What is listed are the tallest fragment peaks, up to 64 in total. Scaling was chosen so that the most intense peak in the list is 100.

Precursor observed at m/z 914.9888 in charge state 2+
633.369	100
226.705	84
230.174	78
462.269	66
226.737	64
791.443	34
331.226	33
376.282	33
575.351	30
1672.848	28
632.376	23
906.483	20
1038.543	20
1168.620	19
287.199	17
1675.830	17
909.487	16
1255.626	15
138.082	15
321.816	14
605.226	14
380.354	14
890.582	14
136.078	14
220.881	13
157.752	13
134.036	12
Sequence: [TMT6plex]-TMIGNYEGTPC[Carbamidomethyl]K[TMT6plex] (high, 99%)
Modifications: a TMT 6/10/11-plex tag on the N-terminus, carbamidomethylation on C11 and a TMT 6/10/11-plex tag on K12
Chemical formula: C73[13C]8H131N17[15N]2O24S2
Bonds covered: 8 of 11
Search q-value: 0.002
Precursor neutral mass: 1827.963 Da
Stretches of unproven order: N5-Y6, G8-T9, P10-C11
Fragment annotation:
* 376.282 = y1
* 633.369 = y3
* 791.443 = y5
* 331.226 = b1
* 462.269 = b2
* 575.351 = b3
* 632.376 = b4
* 909.487 = b6
* 1038.543 = b7
* 906.483 = parent-NH3(2+)
* 136.078 = immonium Y
* 230.174 = intact tag

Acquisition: Source organism: Arabidopsis thaliana. Conditions of this sample: material: whole seedlings. The protease used was trypsin. MS2 spectra: HCD, acquired on Q Exactive.